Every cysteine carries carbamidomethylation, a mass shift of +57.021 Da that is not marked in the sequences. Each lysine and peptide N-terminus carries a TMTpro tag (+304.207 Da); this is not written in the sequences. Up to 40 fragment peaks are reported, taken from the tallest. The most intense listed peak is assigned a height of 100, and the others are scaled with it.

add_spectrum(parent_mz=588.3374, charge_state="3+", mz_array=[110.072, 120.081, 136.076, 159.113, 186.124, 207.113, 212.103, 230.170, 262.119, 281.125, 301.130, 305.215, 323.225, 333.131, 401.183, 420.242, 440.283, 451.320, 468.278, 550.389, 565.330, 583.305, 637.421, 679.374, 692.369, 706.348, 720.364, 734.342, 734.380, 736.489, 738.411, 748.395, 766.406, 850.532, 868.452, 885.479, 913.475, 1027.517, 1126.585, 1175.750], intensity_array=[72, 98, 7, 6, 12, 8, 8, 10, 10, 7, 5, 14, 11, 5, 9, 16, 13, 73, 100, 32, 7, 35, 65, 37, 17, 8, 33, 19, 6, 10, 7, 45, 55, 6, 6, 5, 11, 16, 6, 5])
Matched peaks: 451.320 = y(1) | 550.389 = y(2) | 637.421 = y(3) | 736.489 = y(4) | 850.532 = y(5) | 468.278 = b(1) | 565.330 = b(2) | 679.374 = b(3) | 766.406 = b(4) | 913.475 = b(5) | 1027.517 = b(6) | 1126.585 = b(7) | 748.395 = b(4)-H2O | 440.283 = a(1) | 738.411 = a(4) | 885.479 = a(5) | 212.103 = PN internal | 262.119 = FN internal | 120.081 = immonium F | 136.076 = immonium Y | 305.215 = tag ion
Sequences that fit:
1. YPNSFNVSVK (99%)
Molecular formula: C69[13C]14H129N15[15N]4O22
Source protein: LOW QUALITY PROTEIN: coiled-coil domain-containing protein 141 (CCDC141, A0A9F2N2T5)
Residues: 856-865
Measured neutral mass: 1761.990 Da
Order taken from the database: none

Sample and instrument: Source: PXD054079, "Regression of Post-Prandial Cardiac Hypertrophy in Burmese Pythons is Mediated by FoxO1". Derived from Python bivittatus. Sample conditions: material: heart ventricle tissue; mixed: pooled feeding timepoints (TMT multiplex). The sample was digested using trypsin. Acquisition instrument: Q Exactive HF-X. Where isotope peaks gave a fragment's charge, it was converted to its singly charged m/z.